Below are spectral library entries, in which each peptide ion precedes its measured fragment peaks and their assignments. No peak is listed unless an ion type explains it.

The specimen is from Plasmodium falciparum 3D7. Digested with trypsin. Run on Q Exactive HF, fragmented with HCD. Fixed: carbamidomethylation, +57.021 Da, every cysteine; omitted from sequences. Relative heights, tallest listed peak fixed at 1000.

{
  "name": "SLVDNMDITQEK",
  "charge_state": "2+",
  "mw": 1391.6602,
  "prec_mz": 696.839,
  "ions": {"1192.55": [102, "y10"],"1093.48": [192, "y9"],"1076.45": [34, "y9-NH3"],"978.46": [106, "y8"],"961.43": [23, "y8-NH3"],"864.41": [87, "y7"],"733.37": [164, "y6"],"618.35": [127, "y5"],"512.24": [35, "b5-NH3"],"505.26": [277, "y4"],"476.14": [82, "int DNMD"],"415.22": [21, "b4"],"404.21": [75, "y3"],"387.19": [81, "y3-NH3"],"386.20": [71, "y3-H2O"],"361.12": [45, "int DNM"],"359.16": [47, "int TQE"],"329.14": [58, "int VDN"],"300.19": [31, "b3"],"276.16": [81, "y2"],"258.14": [78, "y2-H2O"],"258.11": [27, "int QE"],"246.09": [20, "int NM"],"230.11": [60, "int TQ"],"230.08": [61, "int DN"],"229.12": [18, "int DI"],"215.14": [21, "int IT"],"215.10": [53, "int VD"],"212.10": [25, "int TQ-H2O"],"201.12": [595, "b2"],"197.13": [23, "int IT-H2O"],"187.11": [51, "int VD-CO"],"183.11": [24, "b2-H2O"],"173.13": [1000, "a2"],"147.11": [88, "y1"],"130.09": [53, "y1-NH3"],"129.10": [90, "y1-H2O"],"102.05": [27, "imm(E)"],"101.07": [33, "imm(Q)"]}
}
Estimated probability: 99%

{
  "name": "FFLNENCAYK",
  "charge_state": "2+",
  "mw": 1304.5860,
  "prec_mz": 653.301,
  "ions": {"1158.53": [14, "y9"],"1011.46": [90, "y8"],"994.44": [14, "y8-NH3"],"898.37": [115, "y7"],"881.34": [28, "y7-NH3"],"784.33": [46, "y6"],"766.32": [15, "y6-H2O"],"655.29": [52, "y5"],"541.24": [52, "y4"],"518.17": [20, "int NENC"],"471.22": [11, "int LNEN"],"404.12": [12, "int ENC"],"395.14": [11, "int CAY"],"386.11": [15, "int ENC-H2O"],"384.15": [15, "y6-NH3++"],"381.21": [37, "y3"],"358.14": [21, "int NEN"],"357.18": [13, "int LNE"],"346.12": [33, "int NCA"],"310.18": [49, "y2"],"295.14": [108, "b2"],"292.17": [14, "y2-H2O"],"275.08": [31, "int NC"],"267.15": [396, "a2"],"244.09": [38, "int NE"],"232.07": [13, "int CA"],"228.13": [24, "int LN"],"226.08": [11, "int NE-H2O"],"147.11": [55, "y1"],"136.08": [53, "imm(Y)"],"133.04": [10, "imm(C(cam))"],"130.09": [32, "y1-NH3"],"129.10": [60, "y1-H2O"],"120.08": [1000, "imm(F)"],"102.06": [11, "imm(E)"]}
}
Estimated probability: 99%

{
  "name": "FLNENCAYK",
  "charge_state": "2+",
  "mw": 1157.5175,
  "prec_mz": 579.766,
  "ions": {"898.37": [113, "y7"],"881.35": [23, "y7-NH3"],"784.32": [33, "y6"],"766.32": [18, "y6-H2O"],"655.28": [66, "y5"],"638.26": [10, "y5-NH3"],"541.24": [48, "y4"],"518.16": [29, "int NENC"],"404.12": [11, "int ENC"],"386.11": [15, "int ENC-H2O"],"384.15": [13, "y6-NH3++"],"381.21": [38, "y3"],"358.13": [18, "int NEN"],"346.12": [47, "int NCA"],"310.17": [71, "y2"],"292.16": [17, "y2-H2O"],"275.08": [31, "int NC"],"261.16": [51, "b2"],"244.09": [55, "int NE"],"233.16": [364, "a2"],"232.07": [18, "int CA"],"228.13": [27, "int LN"],"226.08": [23, "int NE-H2O"],"216.10": [17, "int NE-CO"],"147.11": [90, "y1"],"136.08": [329, "imm(Y)"],"133.04": [11, "imm(C(cam))"],"130.09": [70, "y1-NH3"],"129.10": [133, "y1-H2O"],"120.08": [1000, "imm(F)"],"102.06": [31, "imm(E)"],"87.06": [46, "imm(N)"],"86.10": [434, "imm(L/I)"],"84.08": [94, "imm(K-NH3)"],"84.04": [25, "imm(E-H2O)"]}
}
Estimated probability: 99%

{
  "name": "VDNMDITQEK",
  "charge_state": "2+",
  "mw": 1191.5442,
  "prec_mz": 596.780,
  "ions": {"1093.48": [129, "y9"],"1076.45": [109, "y9-NH3"],"978.45": [121, "y8"],"864.41": [90, "y7"],"733.37": [304, "y6"],"618.34": [194, "y5"],"505.26": [403, "y4"],"476.14": [93, "int DNMD"],"404.21": [101, "y3"],"387.19": [187, "y3-NH3"],"386.20": [143, "y3-H2O"],"329.14": [200, "b3"],"276.15": [122, "y2"],"258.14": [210, "y2-H2O"],"215.10": [321, "b2"],"187.11": [318, "a2"],"147.11": [196, "y1"],"130.09": [178, "y1-NH3"],"129.10": [536, "y1-H2O"],"104.05": [72, "imm(M)"],"102.06": [121, "imm(E)"],"101.07": [167, "imm(Q)"],"88.04": [136, "imm(D)"],"87.06": [249, "imm(N)"],"86.10": [1000, "imm(L/I)"],"84.08": [467, "imm(K-NH3)"],"84.04": [153, "imm(E-H2O)"]}
}
Estimated probability: 99%